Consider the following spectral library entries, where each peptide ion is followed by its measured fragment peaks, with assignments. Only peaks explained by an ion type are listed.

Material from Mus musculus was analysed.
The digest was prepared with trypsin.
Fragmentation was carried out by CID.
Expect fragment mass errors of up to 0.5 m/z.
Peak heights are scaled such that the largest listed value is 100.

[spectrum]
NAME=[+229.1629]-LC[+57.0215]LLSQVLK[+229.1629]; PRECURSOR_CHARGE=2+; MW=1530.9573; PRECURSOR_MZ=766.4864
mass/charge,Rel. Int.,annotation
376.2,76,y1
489.4,43,y2
588.3,27,y3 or a3
616.2,28,b3
716.3,21,y4
729.4,61,b4
757.4,100,p-18^2
803.4,76,y5
816.5,31,b5
944.5,31,b6
1029.5,22,y7
1043.4,43,b7
1156.7,40,b8
1189.6,35,y8
Reliability: 0.99

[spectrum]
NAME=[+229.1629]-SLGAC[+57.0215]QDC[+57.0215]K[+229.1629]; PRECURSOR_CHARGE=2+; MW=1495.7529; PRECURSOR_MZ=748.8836
mass/charge,Rel. Int.,annotation
317.2,10,b1
376.3,6,y1
402.2,4,a2
430.2,12,b2
487.1,9,b3
536.2,99,y2
537.2,7,y2 isotope
558.2,12,b4
590.6,3,y8^2
651.1,10,y3
718.2,4,b5
739.9,56,p-18^2
779.2,8,y4
939.2,10,y5
961.2,100,b7
962.3,11,b7 isotope
1010.3,6,y6
1067.3,30,y7
1180.5,19,y8
Reliability: 0.99